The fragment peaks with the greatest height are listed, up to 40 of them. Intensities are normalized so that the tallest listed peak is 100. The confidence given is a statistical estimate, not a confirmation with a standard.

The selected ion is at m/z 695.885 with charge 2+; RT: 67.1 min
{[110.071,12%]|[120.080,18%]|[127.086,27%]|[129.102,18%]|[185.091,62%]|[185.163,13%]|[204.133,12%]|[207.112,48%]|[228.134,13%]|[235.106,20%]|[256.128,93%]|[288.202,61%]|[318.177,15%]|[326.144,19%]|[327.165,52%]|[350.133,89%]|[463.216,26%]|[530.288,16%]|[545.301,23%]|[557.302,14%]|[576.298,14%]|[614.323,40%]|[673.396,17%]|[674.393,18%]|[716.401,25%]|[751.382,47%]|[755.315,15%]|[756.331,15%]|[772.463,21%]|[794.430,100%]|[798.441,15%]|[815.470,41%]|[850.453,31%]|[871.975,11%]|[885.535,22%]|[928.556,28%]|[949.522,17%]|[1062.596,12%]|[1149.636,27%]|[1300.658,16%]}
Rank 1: SFDLLVK[+43.0058]NLNGK
Match confidence: 90%
Modifications: carbamylation on K7 | Elemental formula: C62H103N17O19 | Theoretical neutral mass: 1389.7616 Da | Explained intensity: 37% | Cleavages seen: 8 of 11 | Precursor neutral mass: 1389.755 Da | Residues the ladder does not order: S1-F2, N8-L9, G11-K12
Marked peaks:
{[110.071,12%] ?|[120.080,18%] Imm-F|[127.086,27%] ?|[129.102,18%] y1-H2O|[185.091,62%] ?|[185.163,13%] ?|[204.133,12%] y2|[207.112,48%] a2|[228.134,13%] ?|[235.106,20%] b2|[256.128,93%] ?|[288.202,61%] ?|[318.177,15%] y3|[326.144,19%] ?|[327.165,52%] ?|[350.133,89%] b3|[463.216,26%] b4|[530.288,16%] ?|[545.301,23%] y5|[557.302,14%] ?|[576.298,14%] b5|[614.323,40%] b11-NH3 2+|[673.396,17%] ?|[674.393,18%] ?|[716.401,25%] y6|[751.382,47%] ?|[755.315,15%] ?|[756.331,15%] ?|[772.463,21%] ?|[794.430,100%] ?|[798.441,15%] y7-NH3|[815.470,41%] y7|[850.453,31%] ?|[871.975,11%] ?|[885.535,22%] ?|[928.556,28%] y8|[949.522,17%] ?|[1062.596,12%] ?|[1149.636,27%] ?|[1300.658,16%] ?}

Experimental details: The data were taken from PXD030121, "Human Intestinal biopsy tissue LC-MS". Sample origin: Homo sapiens. Sample details: material: colon biopsy tissue; clinical group: severe ulcerative colitis; treatment: none (no infliximab history). The proteins were cleaved with trypsin. Fragment spectra were generated by HCD and measured on Orbitrap Exploris 480.